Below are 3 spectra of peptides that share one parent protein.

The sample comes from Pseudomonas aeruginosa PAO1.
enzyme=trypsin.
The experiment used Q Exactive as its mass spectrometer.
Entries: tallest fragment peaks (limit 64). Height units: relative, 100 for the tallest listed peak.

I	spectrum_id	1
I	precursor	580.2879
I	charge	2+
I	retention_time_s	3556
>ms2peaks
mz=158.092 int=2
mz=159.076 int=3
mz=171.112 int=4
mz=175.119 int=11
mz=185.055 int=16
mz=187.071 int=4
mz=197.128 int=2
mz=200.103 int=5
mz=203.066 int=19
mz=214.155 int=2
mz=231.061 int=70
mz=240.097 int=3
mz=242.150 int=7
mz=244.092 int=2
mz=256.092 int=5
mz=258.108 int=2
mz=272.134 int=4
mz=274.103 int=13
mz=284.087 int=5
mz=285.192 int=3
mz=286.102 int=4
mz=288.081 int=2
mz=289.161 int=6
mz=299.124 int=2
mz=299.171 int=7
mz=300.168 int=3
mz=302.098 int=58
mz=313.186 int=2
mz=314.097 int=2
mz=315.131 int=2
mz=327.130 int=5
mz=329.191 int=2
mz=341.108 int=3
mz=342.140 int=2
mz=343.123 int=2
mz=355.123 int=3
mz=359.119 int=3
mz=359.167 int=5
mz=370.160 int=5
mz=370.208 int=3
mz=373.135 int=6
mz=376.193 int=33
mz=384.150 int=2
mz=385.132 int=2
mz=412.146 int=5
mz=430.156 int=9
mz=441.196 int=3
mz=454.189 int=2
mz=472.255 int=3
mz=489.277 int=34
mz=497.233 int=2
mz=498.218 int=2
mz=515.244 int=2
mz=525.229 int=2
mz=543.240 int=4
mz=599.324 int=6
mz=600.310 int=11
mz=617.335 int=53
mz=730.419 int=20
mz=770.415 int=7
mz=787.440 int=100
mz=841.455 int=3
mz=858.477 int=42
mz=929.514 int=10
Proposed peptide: DDAAGLQISNR (99%)
Ion assignments: 158.092 y1-NH3 | 159.076 internal DA-CO | 171.112 internal GL | 175.119 y1 | 187.071 internal DA | 200.103 internal AAG | 203.066 a2 | 214.155 internal LQ-CO | 231.061 b2 | 242.150 internal LQ | 258.108 internal DAA | 272.134 y2-NH3 | 274.103 a3 | 284.087 b3-H2O | 289.161 y2 | 299.171 internal GLQ | 300.168 y5-H2O²⁺ | 302.098 b3 | 313.186 internal AAGL | 315.131 internal DAAG | 355.123 b4-H2O | 359.167 y3-NH3 | 370.208 internal AGLQ | 373.135 b4 | 376.193 y3 | 412.146 b5-H2O | 430.156 b5 | 472.255 y4-NH3 | 489.277 y4 | 515.244 a6 | 525.229 b6-H2O | 543.240 b6 | 599.324 y5-H2O | 600.310 y5-NH3 | 617.335 y5 | 730.419 y6 | 770.415 y7-NH3 | 787.440 y7 | 841.455 y8-NH3 | 858.477 y8 | 929.514 y9

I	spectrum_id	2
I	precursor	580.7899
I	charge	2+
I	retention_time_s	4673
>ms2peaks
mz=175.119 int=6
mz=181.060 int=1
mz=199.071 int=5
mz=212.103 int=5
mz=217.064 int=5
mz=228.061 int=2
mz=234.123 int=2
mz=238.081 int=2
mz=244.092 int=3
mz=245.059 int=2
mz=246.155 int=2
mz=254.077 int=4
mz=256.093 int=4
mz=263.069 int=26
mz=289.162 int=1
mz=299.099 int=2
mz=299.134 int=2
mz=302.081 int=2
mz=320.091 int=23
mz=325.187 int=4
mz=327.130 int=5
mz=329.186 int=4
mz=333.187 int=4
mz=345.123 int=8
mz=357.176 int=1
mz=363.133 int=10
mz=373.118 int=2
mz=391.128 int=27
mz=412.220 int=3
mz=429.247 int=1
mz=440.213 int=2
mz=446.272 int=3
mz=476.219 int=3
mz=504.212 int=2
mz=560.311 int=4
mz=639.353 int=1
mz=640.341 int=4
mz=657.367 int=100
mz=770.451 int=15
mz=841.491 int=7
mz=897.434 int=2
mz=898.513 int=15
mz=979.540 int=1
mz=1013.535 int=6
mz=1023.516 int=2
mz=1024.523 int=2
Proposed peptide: M[+15.9949]DGAIPNLSAR (99%)
Ion assignments: 175.119 y1 | 199.071 b2-CH4SO | 212.103 internal PN | 244.092 internal DGA | 245.059 b2-H2O | 246.155 y2 | 256.093 b3-CH4SO | 263.069 b2 | 302.081 b3-H2O | 320.091 b3 | 325.187 internal IPN | 327.130 b4-CH4SO | 329.186 y6²⁺ | 333.187 y3 | 357.176 internal DGAI | 363.133 a4 | 373.118 b4-H2O | 391.128 b4 | 412.220 internal PNLS | 429.247 y4-NH3 | 440.213 b5-CH4SO | 446.272 y4 | 476.219 a5 | 504.212 b5 | 560.311 y5 | 639.353 y6-H2O | 640.341 y6-NH3 | 657.367 y6 | 770.451 y7 | 841.491 y8 | 898.513 y9 | 1013.535 y10

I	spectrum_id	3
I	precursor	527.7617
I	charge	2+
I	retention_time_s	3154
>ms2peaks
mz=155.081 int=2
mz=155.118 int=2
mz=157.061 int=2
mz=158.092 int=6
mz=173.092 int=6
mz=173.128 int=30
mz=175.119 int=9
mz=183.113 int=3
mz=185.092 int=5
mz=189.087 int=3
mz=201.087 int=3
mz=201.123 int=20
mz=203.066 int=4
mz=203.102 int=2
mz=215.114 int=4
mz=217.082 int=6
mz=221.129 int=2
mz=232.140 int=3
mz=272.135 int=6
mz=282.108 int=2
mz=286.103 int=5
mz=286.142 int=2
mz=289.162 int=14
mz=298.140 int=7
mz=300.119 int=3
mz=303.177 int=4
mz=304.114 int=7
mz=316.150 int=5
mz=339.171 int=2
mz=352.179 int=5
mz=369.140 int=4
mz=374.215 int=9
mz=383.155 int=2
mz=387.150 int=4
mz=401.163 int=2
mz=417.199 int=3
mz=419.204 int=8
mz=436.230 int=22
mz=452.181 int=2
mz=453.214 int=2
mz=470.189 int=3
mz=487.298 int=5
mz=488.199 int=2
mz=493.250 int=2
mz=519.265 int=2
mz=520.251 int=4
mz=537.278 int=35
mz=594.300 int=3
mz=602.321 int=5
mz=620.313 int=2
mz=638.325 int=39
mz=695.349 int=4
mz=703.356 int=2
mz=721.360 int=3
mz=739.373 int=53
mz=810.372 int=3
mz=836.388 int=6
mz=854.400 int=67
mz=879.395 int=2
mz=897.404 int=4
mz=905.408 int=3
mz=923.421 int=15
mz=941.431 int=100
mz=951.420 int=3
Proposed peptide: ISDTTTFGGR (99%)
Ion assignments: 158.092 y1-NH3 | 173.128 a2 | 175.119 y1 | 183.113 b2-H2O | 185.092 internal TT-H2O | 189.087 internal DT-CO | 201.123 b2 | 203.066 internal SD | 203.102 internal TT | 215.114 y2-NH3 | 217.082 internal DT | 232.140 y2 | 272.135 y3-NH3 | 286.103 internal SDT-H2O | 289.162 y3 | 298.140 b3-H2O | 304.114 internal SDT | 316.150 b3 | 417.199 b4 | 419.204 y4-NH3 | 436.230 y4 | 519.265 y5-H2O | 520.251 y5-NH3 | 537.278 y5 | 620.313 y6-H2O | 638.325 y6 | 721.360 y7-H2O | 739.373 y7 | 836.388 y8-H2O | 854.400 y8 | 923.421 y9-H2O | 941.431 y9
Probably co-isolated: AELSHANEQDLAAGR (3+), giving 201.087 b2 | 303.177 y3 | 374.215 y4 | 487.298 y5 | 602.321 y6

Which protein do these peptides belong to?
B-type flagellin (fliC, P72151).

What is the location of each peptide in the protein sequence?
DDAAGLQISNR (43-53), ISDTTTFGGR (126-135), MDGAIPNLSAR (225-235).

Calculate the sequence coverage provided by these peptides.
32 out of 488 residues (7%).